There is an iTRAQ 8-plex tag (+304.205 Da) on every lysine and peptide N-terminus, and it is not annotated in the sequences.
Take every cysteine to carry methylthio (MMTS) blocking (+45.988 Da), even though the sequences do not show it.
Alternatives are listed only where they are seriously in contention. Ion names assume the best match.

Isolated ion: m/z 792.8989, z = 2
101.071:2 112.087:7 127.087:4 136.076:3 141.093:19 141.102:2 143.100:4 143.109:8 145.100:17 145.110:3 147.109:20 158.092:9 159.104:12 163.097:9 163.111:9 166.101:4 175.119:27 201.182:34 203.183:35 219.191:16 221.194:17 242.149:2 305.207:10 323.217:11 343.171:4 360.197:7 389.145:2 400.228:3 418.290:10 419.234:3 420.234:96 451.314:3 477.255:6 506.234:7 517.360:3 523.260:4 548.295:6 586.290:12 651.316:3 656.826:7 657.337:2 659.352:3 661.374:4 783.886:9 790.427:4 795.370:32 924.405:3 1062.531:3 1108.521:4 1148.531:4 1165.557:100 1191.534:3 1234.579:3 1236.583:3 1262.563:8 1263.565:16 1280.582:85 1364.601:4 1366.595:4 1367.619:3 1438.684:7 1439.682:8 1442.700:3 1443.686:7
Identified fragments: 175.119 y1 | 360.197 y4 | 523.260 y5 | 651.316 y6 | 795.370 y8 | 924.405 y9 | 1108.521 y11 | 1165.557 y12 | 420.234 b1 | 477.255 b2 | 548.295 b3 | 661.374 b4 | 790.427 b5 | 1062.531 b8 | 158.092 y1-NH3 | 343.171 y4-NH3 | 506.234 y5-NH3 | 1148.531 y12-NH3 | 783.886 p-H2O(2+) | 242.149 internal GAL | 101.071 immonium Q | 112.087 immonium R-NH3 | 136.076 immonium Y
Assignment: N[Deamidated]GALEGSQYGGAR (prob. 0.99)
Molecular formula: C59[13C]7H105N20[15N]O24
Precursor error: -0.9 ppm
Share of listed intensity explained: 45%
Backbone bonds with an ion: 9 of 12
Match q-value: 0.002
Protein match: Protein disulfide-isomerase (pdi-2, A0A0V1IVF8)
Location: 465-477
Species: Trichinella pseudospiralis
Precursor neutral mass: 1583.783 Da

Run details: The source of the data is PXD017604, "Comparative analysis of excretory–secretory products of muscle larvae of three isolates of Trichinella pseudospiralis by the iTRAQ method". Sample: Trichinella pseudospiralis. Recorded for this sample: material: excretory-secretory products of muscle larvae; time: muscle larva stage; isolates mixed: USA, Australia, Russia (2 channels each). The peptides come from proteins digested with trypsin. MS/MS acquired on Q Exactive.